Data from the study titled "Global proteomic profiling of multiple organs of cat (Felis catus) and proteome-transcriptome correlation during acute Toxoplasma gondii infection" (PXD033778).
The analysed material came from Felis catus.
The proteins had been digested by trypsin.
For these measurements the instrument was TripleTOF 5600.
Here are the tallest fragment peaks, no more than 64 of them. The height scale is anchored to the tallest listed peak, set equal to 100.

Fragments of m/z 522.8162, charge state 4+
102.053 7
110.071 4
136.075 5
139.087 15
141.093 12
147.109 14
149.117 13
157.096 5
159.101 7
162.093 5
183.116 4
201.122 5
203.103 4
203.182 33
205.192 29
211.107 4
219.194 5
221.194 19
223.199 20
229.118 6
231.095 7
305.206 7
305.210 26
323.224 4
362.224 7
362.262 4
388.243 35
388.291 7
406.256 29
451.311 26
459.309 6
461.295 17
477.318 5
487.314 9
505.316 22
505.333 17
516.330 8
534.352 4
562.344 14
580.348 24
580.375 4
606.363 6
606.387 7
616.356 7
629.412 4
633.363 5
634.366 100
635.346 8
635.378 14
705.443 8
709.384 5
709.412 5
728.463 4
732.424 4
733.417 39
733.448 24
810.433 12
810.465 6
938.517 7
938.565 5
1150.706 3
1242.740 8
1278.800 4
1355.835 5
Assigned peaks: 451.31 [y1]; 810.47 [y5]; 1242.74 [y6]; 1355.84 [y7]; 733.42 [b4]; 1278.80 [b6]; 732.42 [b8^2]; 102.05 [Imm-E]; 305.21 [intact tag]
Proposed sequence: (itraq8)-AEEVLK(itraq8)GQSSK(itraq8) (0.50)